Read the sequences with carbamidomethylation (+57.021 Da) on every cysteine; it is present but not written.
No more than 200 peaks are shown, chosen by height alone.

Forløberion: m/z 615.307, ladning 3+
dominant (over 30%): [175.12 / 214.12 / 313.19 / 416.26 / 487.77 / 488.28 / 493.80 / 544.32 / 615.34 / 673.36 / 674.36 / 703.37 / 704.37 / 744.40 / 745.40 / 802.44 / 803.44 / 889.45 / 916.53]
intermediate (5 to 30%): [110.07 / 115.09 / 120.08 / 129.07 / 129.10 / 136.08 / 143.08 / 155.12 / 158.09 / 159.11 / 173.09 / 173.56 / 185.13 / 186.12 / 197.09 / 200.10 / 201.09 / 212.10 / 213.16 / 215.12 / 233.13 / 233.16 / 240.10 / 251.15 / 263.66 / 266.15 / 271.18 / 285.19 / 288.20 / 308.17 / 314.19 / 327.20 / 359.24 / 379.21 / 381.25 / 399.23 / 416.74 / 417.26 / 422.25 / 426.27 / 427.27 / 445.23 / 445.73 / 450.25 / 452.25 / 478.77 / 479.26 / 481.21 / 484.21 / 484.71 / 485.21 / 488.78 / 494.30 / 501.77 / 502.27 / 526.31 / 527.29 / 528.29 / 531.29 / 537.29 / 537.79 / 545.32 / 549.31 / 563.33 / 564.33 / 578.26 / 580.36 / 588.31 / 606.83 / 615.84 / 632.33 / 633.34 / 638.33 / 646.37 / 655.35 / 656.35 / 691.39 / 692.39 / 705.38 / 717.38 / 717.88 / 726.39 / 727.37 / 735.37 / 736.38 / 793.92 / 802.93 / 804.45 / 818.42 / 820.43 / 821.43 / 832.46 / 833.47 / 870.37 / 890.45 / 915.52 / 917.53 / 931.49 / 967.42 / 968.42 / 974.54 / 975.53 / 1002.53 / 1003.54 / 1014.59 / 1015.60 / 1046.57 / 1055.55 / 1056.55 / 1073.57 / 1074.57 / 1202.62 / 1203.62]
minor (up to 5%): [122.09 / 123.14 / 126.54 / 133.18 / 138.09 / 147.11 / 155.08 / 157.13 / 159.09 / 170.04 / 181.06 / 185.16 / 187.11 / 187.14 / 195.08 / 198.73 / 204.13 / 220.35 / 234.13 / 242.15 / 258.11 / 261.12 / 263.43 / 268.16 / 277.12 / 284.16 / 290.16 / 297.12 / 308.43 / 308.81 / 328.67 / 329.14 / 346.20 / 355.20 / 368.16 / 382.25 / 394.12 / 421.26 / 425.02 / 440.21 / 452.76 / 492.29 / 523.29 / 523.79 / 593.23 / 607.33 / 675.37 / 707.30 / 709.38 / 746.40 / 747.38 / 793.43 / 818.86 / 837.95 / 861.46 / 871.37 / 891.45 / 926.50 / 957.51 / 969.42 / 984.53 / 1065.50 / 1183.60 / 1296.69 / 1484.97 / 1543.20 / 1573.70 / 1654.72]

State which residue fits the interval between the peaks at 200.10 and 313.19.
The peaks are 113.09 apart, matching leucine or isoleucine (L/I) with residue mass 113.08.

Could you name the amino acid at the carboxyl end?
R, that is, arginine.

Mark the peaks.
y1 +R = 175.12, y2 +L = 288.20, y3 +A = 359.24, y4 +G = 416.26, y5 +Q = 544.32, y6 +E = 673.36, y7 +A = 744.40, b2 +AA = 143.08, b3 +G = 200.10, b4 +L = 313.19, b5 +H = 450.25, b6 +L = 563.33, b7 +Q = 691.39, b7^2 = 346.20, b8 +E = 820.43, y1-NH3 = 158.09, y2-NH3 = 271.18, y4-NH3 = 399.23, y5-NH3 = 527.29, y6-H2O = 655.35, y6-NH3^2 = 328.67, y7-H2O = 726.39, y7-NH3 = 727.37, y9-H3PO4 = 926.50, y10-H3PO4 = 1055.55, y11-H3PO4 = 1183.60, y12-H3PO4 = 1296.69, y13-H3PO4^2 = 717.38, y16-H3PO4^2 = 837.95, b9-H3PO4 = 889.45, b9-H3PO4^2 = 445.23, b10-H3PO4 = 1002.53, b10-H3PO4^2 = 501.77, b11-H3PO4 = 1073.57, b11-H3PO4^2 = 537.29, b12-H3PO4 = 1202.62, a2 = 115.09, a4 = 285.19, a5 = 422.25, int(AG) = 129.07, int(IA-CO) = 157.13, int(AE-CO) = 173.09, int(IA) = 185.13, int(AE) = 201.09, int(QE-H2O) = 240.10, int(LQ) = 242.15, int(LH) = 251.15, int(QE) = 258.11, int(GLH) = 308.17, int(AEQ) = 329.14, int(HLQ) = 379.21, int(GLHL) = 421.26, int(LHLQ) = 492.29, Imm-H = 110.07, b4 M+1 = 314.19, y4 M+1 = 417.26, b9-H3PO4^2 M+1 = 445.73, b10-H3PO4^2 M+1 = 502.27, y5-NH3 M+1 = 528.29, b11-H3PO4^2 M+1 = 537.79, y5 M+1 = 545.32, b6 M+1 = 564.33, y6-H2O M+1 = 656.35, y6 M+1 = 674.36, y6 M+2 = 675.37, b7 M+1 = 692.39, y13-H3PO4^2 M+1 = 717.88, y7 M+1 = 745.40, y7 M+2 = 746.40, b8 M+1 = 821.43, b9-H3PO4 M+1 = 890.45, b9-H3PO4 M+2 = 891.45, b10-H3PO4 M+1 = 1003.54, y10-H3PO4 M+1 = 1056.55, b11-H3PO4 M+1 = 1074.57, b12-H3PO4 M+1 = 1203.62

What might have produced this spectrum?
AAGLHLQES[Phospho]IAEQGALR (almost certain, 99%)

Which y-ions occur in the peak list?
y1, y2, y3, y4, y5, y6 and y7.

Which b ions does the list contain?
b2, b3, b4, b5, b6, b7 and b8.

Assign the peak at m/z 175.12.
m/z 175.12, ion y1, the last residue (R), charge 1+.